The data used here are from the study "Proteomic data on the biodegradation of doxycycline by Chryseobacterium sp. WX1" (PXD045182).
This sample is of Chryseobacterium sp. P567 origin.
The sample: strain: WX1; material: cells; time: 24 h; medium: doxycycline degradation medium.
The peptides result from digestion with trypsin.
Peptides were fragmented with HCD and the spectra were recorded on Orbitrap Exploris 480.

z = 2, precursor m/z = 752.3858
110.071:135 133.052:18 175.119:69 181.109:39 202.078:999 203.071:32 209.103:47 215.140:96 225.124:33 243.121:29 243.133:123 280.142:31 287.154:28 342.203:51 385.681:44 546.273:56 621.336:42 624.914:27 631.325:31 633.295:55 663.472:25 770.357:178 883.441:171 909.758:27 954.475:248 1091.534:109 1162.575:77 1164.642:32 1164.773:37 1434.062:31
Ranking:
#1 ELVAHAIHNQSER (0.99)
Modifications: none
Molecular formula: C63H102N22O21
Precursor neutral mass: 1502.757 Da
Order taken from the database: E1-L2, N9-E12
Assignments:
ion	m/z
Imm-H	110.071
y1	175.119
internal AH-CO	181.109
internal AH	209.103
a2	215.140
b2-H2O	225.124
b2	243.133
internal AHA	280.142
b3	342.203
y6^2	385.681
y9^2	546.273
b6	621.336
y11^2	631.325
y5	633.295
y6	770.357
y7	883.441
y8	954.475
y9	1091.534
y10	1162.575